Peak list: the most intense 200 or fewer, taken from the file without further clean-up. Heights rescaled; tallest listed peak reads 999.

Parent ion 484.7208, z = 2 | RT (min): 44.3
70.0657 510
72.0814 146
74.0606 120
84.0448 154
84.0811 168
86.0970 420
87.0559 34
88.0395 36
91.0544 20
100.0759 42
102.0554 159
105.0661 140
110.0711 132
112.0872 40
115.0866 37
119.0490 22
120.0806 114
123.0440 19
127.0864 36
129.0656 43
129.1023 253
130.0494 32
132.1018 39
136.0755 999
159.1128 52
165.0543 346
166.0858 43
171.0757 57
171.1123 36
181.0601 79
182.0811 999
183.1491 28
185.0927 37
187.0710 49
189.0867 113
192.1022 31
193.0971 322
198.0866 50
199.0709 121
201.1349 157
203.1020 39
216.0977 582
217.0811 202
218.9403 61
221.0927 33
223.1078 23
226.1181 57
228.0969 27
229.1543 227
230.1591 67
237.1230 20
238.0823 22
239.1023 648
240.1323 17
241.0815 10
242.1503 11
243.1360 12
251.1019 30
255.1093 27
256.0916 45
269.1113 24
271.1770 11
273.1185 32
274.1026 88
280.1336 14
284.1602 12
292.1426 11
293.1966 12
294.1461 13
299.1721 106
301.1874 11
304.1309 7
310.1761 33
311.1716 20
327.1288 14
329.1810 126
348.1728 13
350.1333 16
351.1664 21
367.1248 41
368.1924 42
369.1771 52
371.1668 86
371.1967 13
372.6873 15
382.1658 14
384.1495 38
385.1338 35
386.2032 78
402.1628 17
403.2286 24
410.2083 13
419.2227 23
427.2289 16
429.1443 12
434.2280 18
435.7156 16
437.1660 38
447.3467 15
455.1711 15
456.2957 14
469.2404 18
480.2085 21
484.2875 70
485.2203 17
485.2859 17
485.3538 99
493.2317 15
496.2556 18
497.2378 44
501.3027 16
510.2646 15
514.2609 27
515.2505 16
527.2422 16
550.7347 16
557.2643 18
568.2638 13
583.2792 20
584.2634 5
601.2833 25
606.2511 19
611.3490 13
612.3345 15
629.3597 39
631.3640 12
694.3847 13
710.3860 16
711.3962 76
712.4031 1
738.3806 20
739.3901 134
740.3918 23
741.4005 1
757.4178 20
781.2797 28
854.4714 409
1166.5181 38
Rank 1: SQLGQSEGY - near certain
PTMs: none
Chemical formula: C40H61N11O17
Calculated mass: 967.4247 Da
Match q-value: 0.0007
From protein: NBAS subunit of NRZ tethering complex (NBAS, A2RRP1)
Protein positions: 1320-1328
Precursor neutral mass: 967.427 Da
Residues the ladder does not order: S1-Q2, S6-E7
Matched peaks: 84.0448 [imm(E-H2O)], 86.0970 [imm(L/I)], 102.0554 [imm(E)], 136.0755 [imm(Y)], 171.1123 [internal-LG], 182.0811 [y1], 187.0710 [internal-EG], 189.0867 [internal-SE-CO], 198.0866 [b2-H2O], 199.0709 [b2-NH3], 216.0977 [b2], 217.0811 [internal-SE], 221.0927 [y2-H2O], 239.1023 [y2], 242.1503 [internal-QL], 255.1093 [internal-GQS-H2O], 256.0916 [internal-SEG-H2O], 273.1185 [internal-GQS], 274.1026 [internal-SEG], 299.1721 [internal-QLG], 301.1874 [a3], 311.1716 [b3-H2O], 329.1810 [b3], 350.1333 [y3-H2O], 368.1924 [b4-H2O], 369.1771 [b4-NH3], 386.2032 [b4], 402.1628 [internal-GQSE], 427.2289 [internal-QLGQ], 437.1660 [y4-H2O], 496.2556 [b5-H2O], 497.2378 [b5-NH3], 514.2609 [b5], 583.2792 [b6-H2O], 584.2634 [b6-NH3]

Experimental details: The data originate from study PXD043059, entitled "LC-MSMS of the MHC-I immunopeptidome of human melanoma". Species of origin: Homo sapiens. The sample: extract: MHC class I immunoprecipitated peptides. Keep in mind that nobody digested this sample with a protease before measuring it. Data acquired on orbitrap.